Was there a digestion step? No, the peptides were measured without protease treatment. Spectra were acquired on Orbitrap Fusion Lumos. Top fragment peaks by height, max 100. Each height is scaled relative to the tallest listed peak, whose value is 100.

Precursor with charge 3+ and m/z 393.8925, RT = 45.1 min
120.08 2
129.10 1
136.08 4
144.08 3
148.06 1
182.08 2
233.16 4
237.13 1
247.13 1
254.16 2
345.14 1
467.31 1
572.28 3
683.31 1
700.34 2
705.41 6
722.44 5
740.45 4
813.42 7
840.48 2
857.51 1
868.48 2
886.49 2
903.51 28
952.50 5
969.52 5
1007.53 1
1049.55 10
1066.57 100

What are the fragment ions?
136.08 -> Y immonium, 182.08 -> y1, 254.16 -> PR internal, 345.14 -> y2, 572.28 -> y4, 683.31 -> y5-NH3, 700.34 -> y5, 722.44 -> PRLQAR internal, 813.42 -> y6, 952.50 -> y7-NH3, 969.52 -> y7, 1049.55 -> y8-NH3, 1066.57 -> y8

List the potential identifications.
{"LPRLQARYY": "firm"}

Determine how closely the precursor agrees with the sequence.
The calculated m/z comes out at 393.8926, for an error of -0.3 ppm.

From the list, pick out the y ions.
y1, y2, y4, y5, y6, y7 and y8.